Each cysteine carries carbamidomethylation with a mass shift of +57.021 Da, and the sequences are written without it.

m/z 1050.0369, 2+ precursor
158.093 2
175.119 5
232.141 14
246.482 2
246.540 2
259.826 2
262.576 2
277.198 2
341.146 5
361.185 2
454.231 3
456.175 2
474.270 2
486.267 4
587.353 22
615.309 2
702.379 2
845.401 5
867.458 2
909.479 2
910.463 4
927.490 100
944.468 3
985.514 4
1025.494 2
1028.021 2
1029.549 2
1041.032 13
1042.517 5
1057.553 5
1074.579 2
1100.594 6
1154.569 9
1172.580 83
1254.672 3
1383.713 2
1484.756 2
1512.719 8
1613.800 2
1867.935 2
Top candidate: ESIRETEVIDPQDLLEGR, probability 0.99
Formula: C88H147N25O34
Theoretical neutral mass: 2098.0542 Da
Precursor mass error: +2.4 ppm
Share of listed intensity explained: 93%
Bond coverage: 14 of 17
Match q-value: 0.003
Source protein: Syndecan-4 (SDC4, P31431)
Residues: 19-36
Taxon: Homo sapiens
Termini: one end was not made by the enzyme
Order taken from the database: S2-R4, P11-Q12
Annotation:
158.093  y1-NH3
175.119  y1
232.141  y2
341.146  int(DPQ)
361.185  y3
454.231  int(IDPQ)
456.175  int(DPQD)
474.270  y4
486.267  b4
587.353  y5
615.309  b5
702.379  y6
845.401  b7
909.479  y8-H2O
910.463  y8-NH3
927.490  y8
944.468  b8
985.514  y17++
1025.494  y9-NH3
1041.032  precursor-H2O++
1042.517  y9
1057.553  b9
1154.569  b10-H2O
1172.580  b10
1254.672  y11
1383.713  y12
1484.756  y13
1512.719  b13
1613.800  y14
1867.935  b16

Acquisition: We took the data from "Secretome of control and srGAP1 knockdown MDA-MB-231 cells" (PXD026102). Sample origin: Homo sapiens. Experimental condition: strain: MDA-MB-231; material: conditioned medium (secretome); health: breast cancer; time: 48 h conditioning. Digestion protease: trypsin. Measured on Q Exactive HF.